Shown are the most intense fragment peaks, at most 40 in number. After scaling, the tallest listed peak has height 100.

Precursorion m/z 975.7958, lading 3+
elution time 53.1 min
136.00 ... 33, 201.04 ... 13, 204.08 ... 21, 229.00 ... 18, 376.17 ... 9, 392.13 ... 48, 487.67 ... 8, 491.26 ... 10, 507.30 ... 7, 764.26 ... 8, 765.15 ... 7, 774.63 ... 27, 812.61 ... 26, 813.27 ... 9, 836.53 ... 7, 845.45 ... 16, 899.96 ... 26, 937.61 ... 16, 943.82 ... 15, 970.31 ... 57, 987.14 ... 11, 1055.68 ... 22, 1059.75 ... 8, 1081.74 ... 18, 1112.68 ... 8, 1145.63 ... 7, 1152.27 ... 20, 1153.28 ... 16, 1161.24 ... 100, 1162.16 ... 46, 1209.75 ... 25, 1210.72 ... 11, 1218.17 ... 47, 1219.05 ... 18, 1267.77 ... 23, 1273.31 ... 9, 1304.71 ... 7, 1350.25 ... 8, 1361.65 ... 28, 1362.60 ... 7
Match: DLYVNPNHQATLGQERLPDQEMGDGK
ID confidence: secure, 99%
Could also be: none found
Formula: C123H193N37O44S
Calculated monoisotopic mass: 2924.3723 Da
Mass error: -2.3 ppm
Source protein: Brefeldin A-inhibited guanine nucleotide-exchange protein 2 (Arfgef2, A2A5R2)
Protein positions: 587-612
Organism: Mus musculus
Precursor neutral mass: 2924.366 Da
Stretches of unproven order: Q9-D19, G23-D24, G25-K26
Peak identities:
m/z 204.08: y2+ +GK
m/z 376.17: y4+ +GD
m/z 507.30: y5+ +M
m/z 764.26: y7+ +QE
m/z 987.14: y18++
m/z 1055.68: y19++ +H
m/z 1112.68: y20++ +N
m/z 1161.24: y21++ +P
m/z 774.63: y21+++
m/z 1218.17: y22++ +N
m/z 812.61: y22+++
m/z 1267.77: y23++ +V
m/z 899.96: y24+++ +Y
m/z 937.61: y25+++ +L
m/z 229.00: b2+ +DL
m/z 392.13: b3+ +Y
m/z 491.26: b4+ +V
m/z 1081.74: b19++
m/z 1145.63: b20++ +Q
m/z 1361.65: b24++
m/z 201.04: a2+
m/z 1152.27: y21-H2O++ or b10+
m/z 136.00: Imm-Y

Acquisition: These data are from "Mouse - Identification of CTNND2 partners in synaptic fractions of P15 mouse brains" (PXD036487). This one is from Mus musculus. Sample conditions: strain: Swiss; material: brain synaptic membrane fraction; time: postnatal day 15. Protease for the digest: trypsin. Instrument: Orbitrap Fusion, HCD. Low-resolution MS/MS; allow 0.5 m/z on fragment masses.